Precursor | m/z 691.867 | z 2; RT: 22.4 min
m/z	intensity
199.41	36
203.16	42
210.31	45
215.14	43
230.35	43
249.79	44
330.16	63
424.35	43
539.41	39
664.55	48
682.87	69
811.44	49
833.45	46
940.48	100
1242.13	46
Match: LTDIEAKAEHQK (90%)
PTMs: none | Chemical formula: C59H99N17O21 | Monoisotopic mass: 1381.7201 Da | Matched intensity: 43% | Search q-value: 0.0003 | Source protein: AAA+ ATPase domain-containing protein (CTHT_0001590, G0RZ38) | Protein positions: 343-354
Annotated peaks:
y8	940.48
precursor-H2O²⁺	682.87
b3	330.16
y7	811.44
b2	215.14

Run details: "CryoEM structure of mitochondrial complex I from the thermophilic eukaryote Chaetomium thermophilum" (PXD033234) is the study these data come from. The sample material stems from Thermochaetoides thermophila. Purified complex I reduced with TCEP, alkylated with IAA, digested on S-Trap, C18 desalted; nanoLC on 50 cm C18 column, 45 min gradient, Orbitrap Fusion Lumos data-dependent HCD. Sample details: material: purified mitochondrial complex I. Digestion was done with trypsin. The measurements used Orbitrap Fusion Lumos as the mass spectrometer and HCD for fragmentation.